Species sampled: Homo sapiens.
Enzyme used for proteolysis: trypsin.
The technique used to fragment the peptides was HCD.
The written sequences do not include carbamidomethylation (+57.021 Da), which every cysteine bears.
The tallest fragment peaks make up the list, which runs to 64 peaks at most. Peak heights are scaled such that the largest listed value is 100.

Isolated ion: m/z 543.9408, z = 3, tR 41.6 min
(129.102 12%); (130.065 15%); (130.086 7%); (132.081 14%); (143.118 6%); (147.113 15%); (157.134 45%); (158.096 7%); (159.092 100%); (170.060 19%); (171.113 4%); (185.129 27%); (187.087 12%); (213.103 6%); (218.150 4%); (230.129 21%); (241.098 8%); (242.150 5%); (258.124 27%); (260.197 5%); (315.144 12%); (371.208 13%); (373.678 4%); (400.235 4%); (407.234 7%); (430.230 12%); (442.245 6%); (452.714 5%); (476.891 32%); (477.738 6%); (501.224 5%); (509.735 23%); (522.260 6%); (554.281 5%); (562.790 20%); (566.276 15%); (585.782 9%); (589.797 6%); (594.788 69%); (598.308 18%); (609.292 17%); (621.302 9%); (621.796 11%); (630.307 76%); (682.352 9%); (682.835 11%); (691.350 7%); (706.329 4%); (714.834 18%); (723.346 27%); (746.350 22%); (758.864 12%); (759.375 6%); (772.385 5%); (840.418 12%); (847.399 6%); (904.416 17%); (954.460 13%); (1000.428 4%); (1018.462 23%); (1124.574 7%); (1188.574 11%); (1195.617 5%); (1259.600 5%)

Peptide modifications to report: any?
Yes. Modification list: oxidation on M13.

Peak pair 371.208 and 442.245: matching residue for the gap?
Between the peaks lies a gap of 71.037, matching alanine (A), for which the residue mass is 71.037.

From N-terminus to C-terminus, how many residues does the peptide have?
Length: 15 residues.

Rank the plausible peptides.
{"LAWAGLNGTHSDM(+15.99)LK": "99%"}

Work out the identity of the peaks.
147.113 is y1 +K; 260.197 is y2 +L; 407.234 is y3 +M(+15.99); 522.260 is y4 +D; 609.292 is y5 +S; 746.350 is y6 +H; 373.678 is y6++; 847.399 is y7 +T; 904.416 is y8 +G; 452.714 is y8++; 1018.462 is y9 +N; 509.735 is y9++; 566.276 is y10++ +L; 1188.574 is y11 +G; 594.788 is y11++; 1259.600 is y12 +A; 630.307 is y12++; 723.346 is y13++ +W; 758.864 is y14++ +A; 185.129 is b2 +LA; 371.208 is b3 +W; 442.245 is b4 +A; 129.102 is y1-H2O; 130.086 is y1-NH3; 682.352 is y6-CH4SO; 840.418 is y8-CH4SO; 954.460 is y9-CH4SO; 477.738 is y9-CH4SO++; 501.224 is y9-NH3++; 1124.574 is y11-CH4SO; 562.790 is y11-CH4SO++; 585.782 is y11-H2O++; 598.308 is y12-CH4SO++; 621.302 is y12-H2O++; 621.796 is y12-NH3++; 691.350 is y13-CH4SO++; 714.834 is y13-NH3++; 157.134 is a2; 143.118 is GL-CO internal; 171.113 is GL internal; 230.129 is AW-CO internal; 242.150 is AGL internal; 258.124 is AW internal; 315.144 is WAG internal; 159.092 is imm(W)

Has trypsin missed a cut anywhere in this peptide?
No missed sites.